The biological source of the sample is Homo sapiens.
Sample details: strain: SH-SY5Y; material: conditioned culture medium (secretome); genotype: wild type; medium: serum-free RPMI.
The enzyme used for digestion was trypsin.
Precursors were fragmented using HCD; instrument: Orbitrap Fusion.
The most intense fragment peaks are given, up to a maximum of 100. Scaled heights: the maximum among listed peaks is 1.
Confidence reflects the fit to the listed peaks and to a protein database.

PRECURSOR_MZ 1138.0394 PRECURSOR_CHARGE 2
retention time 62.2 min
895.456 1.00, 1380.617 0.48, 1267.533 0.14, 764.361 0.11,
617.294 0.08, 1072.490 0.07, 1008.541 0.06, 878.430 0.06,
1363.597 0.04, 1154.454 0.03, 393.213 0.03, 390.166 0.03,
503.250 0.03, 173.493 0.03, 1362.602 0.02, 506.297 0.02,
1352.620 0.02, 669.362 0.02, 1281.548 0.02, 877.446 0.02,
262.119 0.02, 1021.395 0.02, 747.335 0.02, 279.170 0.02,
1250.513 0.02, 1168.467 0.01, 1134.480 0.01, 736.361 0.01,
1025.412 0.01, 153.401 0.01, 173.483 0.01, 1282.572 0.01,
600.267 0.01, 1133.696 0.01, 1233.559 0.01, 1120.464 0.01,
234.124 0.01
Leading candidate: VFIM(ox)DNC(cam)EELIPEYLNFI (fairly confident, 90%)
Formula: C104H155N21O32S2
Theoretical neutral mass: 2274.0588 Da
Matched intensity: 89%
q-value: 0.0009
From protein: Heat shock protein HSP 90-alpha (HSP90AA1, P07900)
Measured neutral mass: 2274.064 Da
Labelled peaks: 234.124 is internal NF-CO, 262.119 is internal NF, 279.170 is y2, 390.166 is internal PEY, 393.213 is y3, 503.250 is internal IPEY, 506.297 is y4, 617.294 is internal PEYLN, 669.362 is y5, 764.361 is internal PEYLNF, 877.446 is y7-H2O, 878.430 is y7-NH3, 895.456 is y7, 1008.541 is y8, 1025.412 is b8, 1154.454 is b9, 1250.513 is b10-NH3, 1267.533 is b10, 1352.620 is a11, 1362.602 is b11-H2O, 1363.597 is b11-NH3, 1380.617 is b11